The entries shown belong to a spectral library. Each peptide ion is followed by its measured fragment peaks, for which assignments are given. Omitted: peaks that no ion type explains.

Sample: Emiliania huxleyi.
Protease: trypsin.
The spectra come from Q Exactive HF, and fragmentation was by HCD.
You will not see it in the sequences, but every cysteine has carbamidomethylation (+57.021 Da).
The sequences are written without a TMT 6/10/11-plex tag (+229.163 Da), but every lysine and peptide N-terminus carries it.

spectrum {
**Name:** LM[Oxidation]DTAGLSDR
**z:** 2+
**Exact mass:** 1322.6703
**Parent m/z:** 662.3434
Mass|I(rel)|annotation
112.09|4.4|immonium R-17
158.09|17.2|y1-17
175.12|70.8|y1
230.11|3.7|internal-TAG
230.17|100.0|intact tag
273.12|4.4|y2-17
290.15|4.7|y2
315.26|21.6|a1
343.25|20.6|b1
360.15|7.4|y3-17
426.29|6.8|b2-64
541.32|27.8|b3-64
547.28|3.0|y5
618.32|7.1|y6
630.34|40.9|prec-64(2+)
642.37|6.1|b4-64
713.40|3.7|b5-64
719.37|20.8|y7
770.42|9.3|b6-64
883.51|3.0|b7-64
917.43|10.3|y9-64
}
Est. probability: 99%

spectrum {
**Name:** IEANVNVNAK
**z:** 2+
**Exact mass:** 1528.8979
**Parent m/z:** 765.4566
Mass|I(rel)|annotation
230.17|100.0|intact tag
315.26|14.2|a1
343.25|15.4|b1
376.28|16.7|y1
444.30|5.0|a2
447.31|8.9|y2
472.30|18.8|b2
543.33|7.0|b3
561.36|9.6|y3
629.38|2.8|a4
657.38|12.6|b4
660.43|3.6|y4
728.45|2.9|a5
756.45|3.9|b5
774.47|4.0|y5
870.49|6.3|b6
969.56|2.8|b7
}
Est. probability: 99%

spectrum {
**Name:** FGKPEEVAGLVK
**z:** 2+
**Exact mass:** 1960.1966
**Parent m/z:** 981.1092
Mass|I(rel)|annotation
120.08|1.5|immonium F
230.17|100.0|intact tag
349.24|2.5|a1
376.28|29.8|y1
377.24|6.4|b1
434.26|5.1|b2
475.34|8.2|y2
573.83|1.5|b6(2+)
645.45|7.5|y4
687.40|1.7|b9(2+)
716.49|5.1|y5
743.94|1.6|b10(2+)
763.52|7.5|a3
791.52|6.9|b3
1146.66|1.9|b6
1170.69|4.7|y9
}
Est. probability: 99%

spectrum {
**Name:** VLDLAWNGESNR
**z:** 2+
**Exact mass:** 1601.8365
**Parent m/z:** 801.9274
Mass|I(rel)|annotation
112.09|2.9|immonium R-17
158.09|6.1|y1-17
159.09|7.6|immonium W
175.12|13.7|y1
230.17|100.0|intact tag
301.24|16.9|a1
329.24|18.2|b1
376.19|6.2|y3
442.32|7.4|b2
557.35|26.1|b3
670.43|6.4|b4
741.47|6.4|b5
1046.50|6.7|y9
}
Est. probability: 99%

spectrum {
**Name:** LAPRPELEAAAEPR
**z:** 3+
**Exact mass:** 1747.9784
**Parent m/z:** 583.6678
Mass|I(rel)|annotation
158.09|9.1|y1-17
175.12|37.3|y1
230.17|100.0|intact tag
255.15|10.8|y2-17
272.17|56.7|y2
315.26|5.6|a1
343.25|11.1|b1
414.29|12.7|b2
568.34|7.9|b8(2+)
603.86|9.7|b9(2+)
639.38|13.1|b10(2+)
650.42|5.9|b4-17
}
Est. probability: 99%